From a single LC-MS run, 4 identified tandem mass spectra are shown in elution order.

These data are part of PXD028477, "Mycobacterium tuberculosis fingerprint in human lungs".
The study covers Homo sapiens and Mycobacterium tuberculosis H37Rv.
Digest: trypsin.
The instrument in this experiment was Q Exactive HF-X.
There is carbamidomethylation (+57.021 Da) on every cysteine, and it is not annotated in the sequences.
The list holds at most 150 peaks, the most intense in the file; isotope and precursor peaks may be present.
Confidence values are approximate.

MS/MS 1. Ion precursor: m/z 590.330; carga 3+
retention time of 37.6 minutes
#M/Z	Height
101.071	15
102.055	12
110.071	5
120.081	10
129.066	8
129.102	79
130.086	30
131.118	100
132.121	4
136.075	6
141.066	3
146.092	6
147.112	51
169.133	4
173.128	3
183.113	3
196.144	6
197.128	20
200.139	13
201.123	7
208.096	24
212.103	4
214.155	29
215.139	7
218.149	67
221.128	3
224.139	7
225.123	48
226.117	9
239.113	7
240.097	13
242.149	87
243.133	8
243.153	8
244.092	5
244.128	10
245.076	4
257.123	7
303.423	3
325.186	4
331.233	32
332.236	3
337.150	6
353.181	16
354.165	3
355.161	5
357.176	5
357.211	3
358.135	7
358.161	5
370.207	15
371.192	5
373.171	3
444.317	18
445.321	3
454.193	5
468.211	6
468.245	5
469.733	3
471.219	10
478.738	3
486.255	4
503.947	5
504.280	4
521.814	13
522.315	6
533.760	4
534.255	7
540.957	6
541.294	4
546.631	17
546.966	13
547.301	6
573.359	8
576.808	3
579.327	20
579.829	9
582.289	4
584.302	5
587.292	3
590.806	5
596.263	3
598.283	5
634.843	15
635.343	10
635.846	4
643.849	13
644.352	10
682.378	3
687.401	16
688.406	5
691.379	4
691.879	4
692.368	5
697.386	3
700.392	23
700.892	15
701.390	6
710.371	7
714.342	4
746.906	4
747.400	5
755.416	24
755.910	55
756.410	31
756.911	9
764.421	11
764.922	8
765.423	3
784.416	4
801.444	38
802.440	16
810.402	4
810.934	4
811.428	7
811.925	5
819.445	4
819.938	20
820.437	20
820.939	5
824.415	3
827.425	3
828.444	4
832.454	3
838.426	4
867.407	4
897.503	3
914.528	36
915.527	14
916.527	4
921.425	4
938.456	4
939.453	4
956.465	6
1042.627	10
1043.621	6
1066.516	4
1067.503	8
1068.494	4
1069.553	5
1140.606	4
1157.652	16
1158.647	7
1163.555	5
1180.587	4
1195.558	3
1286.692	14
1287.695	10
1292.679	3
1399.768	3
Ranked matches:
  LQQLEDKLNNELLAK (0.99)
Calculated mass: 1767.9731 Da; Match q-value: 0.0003; Protein match: Alpha-1-antiproteinase (SERPINA1, P34955)
Ion assignments:
| m/z | ion |
|---|---|
| 147.11 | y1 |
| 218.15 | y2 |
| 331.23 | y3 |
| 444.32 | y4 |
| 573.36 | y5 |
| 687.40 | y6 |
| 801.44 | y7 |
| 914.53 | y8 |
| 1042.63 | y9 |
| 521.81 | y9²⁺ |
| 1157.65 | y10 |
| 579.33 | y10²⁺ |
| 1286.69 | y11 |
| 643.85 | y11²⁺ |
| 1399.77 | y12 |
| 700.39 | y12²⁺ |
| 764.42 | y13²⁺ |
| 828.44 | y14²⁺ |
| 242.15 | b2 |
| 370.21 | b3 |
| 129.10 | y1-H2O |
| 130.09 | y1-NH3 |
| 200.14 | y2-H2O |
| 201.12 | y2-NH3 |
| 784.42 | y7-NH3 |
| 897.50 | y8-NH3 |
| 634.84 | y11-H2O²⁺ |
| 691.38 | y12-H2O²⁺ |
| 691.88 | y12-NH3²⁺ |
| 755.42 | y13-H2O²⁺ |
| 755.91 | y13-NH3²⁺ |
| 819.45 | y14-H2O²⁺ |
| 819.94 | y14-NH3²⁺ |
| 224.14 | b2-H2O |
| 225.12 | b2-NH3 |
| 353.18 | b3-NH3 |
| 838.43 | b7-NH3 |
| 214.16 | a2 |
| 215.14 | internal-LE-CO |
| 243.13 | internal-LE |
| 244.09 | internal-NE |
| 244.13 | internal-DK |
| 245.08 | internal-ED |
| 257.12 | internal-QQ |
| 355.16 | internal-EDK-H2O |
| 357.18 | internal-NEL |
| 357.21 | internal-DKL |
| 358.14 | internal-NNE |
| 358.16 | internal-LED |
| 371.19 | internal-QLE |
| 373.17 | internal-EDK |
| 471.22 | internal-LNNE |
| 486.26 | internal-LEDK |
| 101.07 | imm. Q |
| 102.06 | imm. E |
| 243.15 | b2 iso1 |
| 332.24 | y3 iso1 |
| 445.32 | y4 iso1 |
| 522.32 | y9²⁺ iso1 |
| 579.83 | y10²⁺ iso1 |
| 635.34 | y11-H2O²⁺ iso1 |
| 635.85 | y11-H2O²⁺ iso2 |
| 644.35 | y11²⁺ iso1 |
| 688.41 | y6 iso1 |
| 700.89 | y12²⁺ iso1 |
| 701.39 | y12²⁺ iso2 |
| 756.41 | y13-NH3²⁺ iso1 |
| 756.91 | y13-NH3²⁺ iso2 |
| 764.92 | y13²⁺ iso1 |
| 765.42 | y13²⁺ iso2 |
| 802.44 | y7 iso1 |
| 820.44 | y14-NH3²⁺ iso1 |
| 820.94 | y14-NH3²⁺ iso2 |
| 915.53 | y8 iso1 |
| 916.53 | y8 iso2 |
| 1043.62 | y9 iso1 |
| 1158.65 | y10 iso1 |
| 1287.70 | y11 iso1 |

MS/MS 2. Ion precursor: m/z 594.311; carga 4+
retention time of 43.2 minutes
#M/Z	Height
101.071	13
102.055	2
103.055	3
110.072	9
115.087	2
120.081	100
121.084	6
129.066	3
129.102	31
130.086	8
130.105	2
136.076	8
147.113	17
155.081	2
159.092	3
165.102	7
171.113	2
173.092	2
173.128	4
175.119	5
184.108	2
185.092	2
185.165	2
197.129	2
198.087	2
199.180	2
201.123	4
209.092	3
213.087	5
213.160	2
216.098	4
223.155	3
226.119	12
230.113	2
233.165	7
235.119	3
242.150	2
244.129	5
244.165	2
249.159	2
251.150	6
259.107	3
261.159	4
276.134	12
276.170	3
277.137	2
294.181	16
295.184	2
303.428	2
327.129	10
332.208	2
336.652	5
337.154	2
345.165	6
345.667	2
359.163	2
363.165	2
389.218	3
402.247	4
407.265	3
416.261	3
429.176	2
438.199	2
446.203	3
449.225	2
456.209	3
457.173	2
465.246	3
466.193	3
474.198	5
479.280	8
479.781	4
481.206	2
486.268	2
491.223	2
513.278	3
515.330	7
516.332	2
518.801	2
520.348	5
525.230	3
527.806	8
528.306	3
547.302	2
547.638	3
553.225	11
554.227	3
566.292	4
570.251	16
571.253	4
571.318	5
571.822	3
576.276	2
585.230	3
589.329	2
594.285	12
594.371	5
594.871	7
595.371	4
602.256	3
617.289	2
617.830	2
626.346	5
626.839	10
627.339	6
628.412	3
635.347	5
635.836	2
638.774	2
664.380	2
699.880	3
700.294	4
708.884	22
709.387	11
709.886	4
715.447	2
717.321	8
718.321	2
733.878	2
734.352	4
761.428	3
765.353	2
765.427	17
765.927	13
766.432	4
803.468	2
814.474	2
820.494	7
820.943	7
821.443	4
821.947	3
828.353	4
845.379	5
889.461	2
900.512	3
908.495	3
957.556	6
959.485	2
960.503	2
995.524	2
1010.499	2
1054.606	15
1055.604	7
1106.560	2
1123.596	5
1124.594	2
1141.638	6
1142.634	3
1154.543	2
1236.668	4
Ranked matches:
  DKPDNFQLFQSPHGKDLLFK (0.99)
Calculated mass: 2373.2117 Da; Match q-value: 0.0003; Protein match: Serotransferrin (TF, Q29443)
Ion assignments:
| m/z | ion |
|---|---|
| 147.11 | y1 |
| 294.18 | y2 |
| 407.27 | y3 |
| 520.35 | y4 |
| 820.49 | y7 |
| 957.56 | y8 |
| 479.28 | y8²⁺ |
| 1054.61 | y9 |
| 527.81 | y9²⁺ |
| 1141.64 | y10 |
| 571.32 | y10²⁺ |
| 635.35 | y11²⁺ |
| 708.88 | y12²⁺ |
| 765.43 | y13²⁺ |
| 244.13 | b2 |
| 456.21 | b4 |
| 570.25 | b5 |
| 717.32 | b6 |
| 359.16 | b6²⁺ |
| 845.38 | b7 |
| 129.10 | y1-H2O |
| 130.09 | y1-NH3 |
| 276.17 | y2-H2O |
| 803.47 | y7-NH3 |
| 518.80 | y9-H2O²⁺ |
| 626.35 | y11-H2O²⁺ |
| 626.84 | y11-NH3²⁺ |
| 699.88 | y12-H2O²⁺ |
| 820.94 | y14-NH3²⁺ |
| 226.12 | b2-H2O |
| 438.20 | b4-H2O |
| 553.23 | b5-NH3 |
| 700.29 | b6-NH3 |
| 828.35 | b7-NH3 |
| 185.09 | internal-SP |
| 198.09 | internal-QS-H2O |
| 213.09 | internal-PD |
| 216.10 | internal-QS |
| 233.17 | internal-LF-CO |
| 235.12 | internal-PH |
| 242.15 | internal-QL |
| 261.16 | internal-LF |
| 276.13 | internal-FQ |
| 327.13 | internal-PDN |
| 363.17 | internal-FQS |
| 389.22 | internal-FQL |
| 474.20 | internal-PDNF |
| 602.26 | internal-PDNFQ |
| 101.07 | imm. Q |
| 110.07 | imm. H |
| 120.08 | imm. F |
| 121.08 | imm. F iso1 |
| 130.11 | y1-H2O iso1 |
| 277.14 | internal-FQ iso1 |
| 295.18 | y2 iso1 |
| 479.78 | y8²⁺ iso1 |
| 528.31 | y9²⁺ iso1 |
| 554.23 | b5-NH3 iso1 |
| 571.25 | b5 iso1 |
| 571.82 | y10²⁺ iso1 |
| 627.34 | y11-NH3²⁺ iso1 |
| 709.39 | y12²⁺ iso1 |
| 709.89 | y12²⁺ iso2 |
| 718.32 | b6 iso1 |
| 765.93 | y13²⁺ iso1 |
| 766.43 | y13²⁺ iso2 |
| 821.44 | y14-NH3²⁺ iso1 |
| 821.95 | y14-NH3²⁺ iso2 |
| 1055.60 | y9 iso1 |
| 1142.63 | y10 iso1 |

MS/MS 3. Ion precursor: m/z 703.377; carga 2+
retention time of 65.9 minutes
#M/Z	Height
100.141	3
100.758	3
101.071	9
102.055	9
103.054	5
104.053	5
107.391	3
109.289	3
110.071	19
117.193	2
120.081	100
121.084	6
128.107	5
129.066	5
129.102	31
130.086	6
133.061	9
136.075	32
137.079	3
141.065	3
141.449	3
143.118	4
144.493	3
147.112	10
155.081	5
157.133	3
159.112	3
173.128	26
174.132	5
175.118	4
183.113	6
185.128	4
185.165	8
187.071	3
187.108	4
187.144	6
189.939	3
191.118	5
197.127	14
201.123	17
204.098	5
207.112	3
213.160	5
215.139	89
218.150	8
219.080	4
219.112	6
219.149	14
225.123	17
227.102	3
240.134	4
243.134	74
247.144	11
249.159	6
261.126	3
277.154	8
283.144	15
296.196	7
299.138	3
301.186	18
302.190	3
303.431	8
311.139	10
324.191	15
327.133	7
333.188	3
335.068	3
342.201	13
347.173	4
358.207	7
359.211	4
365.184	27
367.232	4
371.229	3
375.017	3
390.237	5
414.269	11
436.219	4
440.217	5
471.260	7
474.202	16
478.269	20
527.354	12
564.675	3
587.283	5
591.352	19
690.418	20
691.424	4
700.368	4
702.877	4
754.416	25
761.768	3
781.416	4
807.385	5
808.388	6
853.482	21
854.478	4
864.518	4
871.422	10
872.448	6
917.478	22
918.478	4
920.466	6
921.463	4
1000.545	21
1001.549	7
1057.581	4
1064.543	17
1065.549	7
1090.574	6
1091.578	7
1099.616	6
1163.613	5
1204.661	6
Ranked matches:
  ELVFYYLIM[Oxidation]AK (0.99)
Calculated mass: 1404.7363 Da; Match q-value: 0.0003; Protein match: Alpha-2-macroglobulin (A2M, Q7SIH1)
Ion assignments:
| m/z | ion |
|---|---|
| 147.11 | y1 |
| 218.15 | y2 |
| 365.18 | y3 |
| 478.27 | y4 |
| 591.35 | y5 |
| 754.42 | y6 |
| 917.48 | y7 |
| 1064.54 | y8 |
| 1163.61 | y9 |
| 243.13 | b2 |
| 342.20 | b3 |
| 129.10 | y1-H2O |
| 130.09 | y1-NH3 |
| 201.12 | y2-NH3 |
| 301.19 | y3-CH4SO |
| 347.17 | y3-H2O |
| 414.27 | y4-CH4SO |
| 527.35 | y5-CH4SO |
| 690.42 | y6-CH4SO |
| 853.48 | y7-CH4SO |
| 1000.55 | y8-CH4SO |
| 1099.62 | y9-CH4SO |
| 225.12 | b2-H2O |
| 324.19 | b3-H2O |
| 471.26 | b4-H2O |
| 102.06 | a1 |
| 215.14 | a2 |
| 185.17 | internal-LV-CO |
| 213.16 | internal-LV |
| 219.08 | internal-M[Oxidation]A |
| 219.15 | internal-VF-CO |
| 247.14 | internal-VF |
| 249.16 | internal-YL-CO |
| 261.13 | internal-IM[Oxidation] |
| 277.15 | internal-YL |
| 283.14 | internal-FY-CO |
| 299.14 | internal-YY-CO |
| 311.14 | internal-FY |
| 327.13 | internal-YY |
| 390.24 | internal-YLI |
| 440.22 | internal-YYL |
| 474.20 | internal-FYY |
| 587.28 | internal-FYYL |
| 104.05 | imm. M |
| 120.08 | imm. F |
| 136.08 | imm. Y |
| 121.08 | imm. F iso1 |
| 137.08 | imm. Y iso1 |
| 302.19 | y3-CH4SO iso1 |
| 691.42 | y6-CH4SO iso1 |
| 854.48 | y7-CH4SO iso1 |
| 918.48 | y7 iso1 |
| 1001.55 | y8-CH4SO iso1 |
| 1065.55 | y8 iso1 |

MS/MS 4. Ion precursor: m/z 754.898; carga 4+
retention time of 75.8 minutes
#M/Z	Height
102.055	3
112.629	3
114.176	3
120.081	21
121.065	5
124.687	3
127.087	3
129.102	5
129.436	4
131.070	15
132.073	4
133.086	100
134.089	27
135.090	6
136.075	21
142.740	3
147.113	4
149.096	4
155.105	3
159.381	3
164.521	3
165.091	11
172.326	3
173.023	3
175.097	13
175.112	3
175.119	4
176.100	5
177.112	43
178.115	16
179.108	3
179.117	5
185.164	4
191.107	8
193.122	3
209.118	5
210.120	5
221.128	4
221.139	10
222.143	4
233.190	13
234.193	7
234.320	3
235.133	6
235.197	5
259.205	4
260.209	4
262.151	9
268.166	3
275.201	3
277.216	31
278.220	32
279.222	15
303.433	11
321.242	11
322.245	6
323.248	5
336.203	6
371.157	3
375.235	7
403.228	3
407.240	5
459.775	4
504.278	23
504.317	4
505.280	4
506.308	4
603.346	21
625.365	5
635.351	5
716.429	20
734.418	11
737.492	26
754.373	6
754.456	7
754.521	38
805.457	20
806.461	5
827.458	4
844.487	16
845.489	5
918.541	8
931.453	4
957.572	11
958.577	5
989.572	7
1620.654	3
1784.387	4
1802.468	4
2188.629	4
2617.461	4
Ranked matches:
  VVHAVEVALATFNAESNGSYLQLVEISR (0.99)
Calculated mass: 3015.5665 Da; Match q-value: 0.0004; Protein match: Alpha-2-HS-glycoprotein (AHSG, P12763)
Ion assignments:
| m/z | ion |
|---|---|
| 175.12 | y1 |
| 262.15 | y2 |
| 375.24 | y3 |
| 504.28 | y4 |
| 603.35 | y5 |
| 716.43 | y6 |
| 844.49 | y7 |
| 957.57 | y8 |
| 336.20 | b3 |
| 407.24 | b4 |
| 506.31 | b5 |
| 635.35 | b6 |
| 734.42 | b7 |
| 805.46 | b8 |
| 403.23 | b8²⁺ |
| 918.54 | b9 |
| 459.78 | b9²⁺ |
| 989.57 | b10 |
| 827.46 | y7-NH3 |
| 102.06 | imm. E |
| 120.08 | imm. F |
| 136.08 | imm. Y |
| 505.28 | y4 iso1 |
| 806.46 | b8 iso1 |
| 845.49 | y7 iso1 |
| 958.58 | y8 iso1 |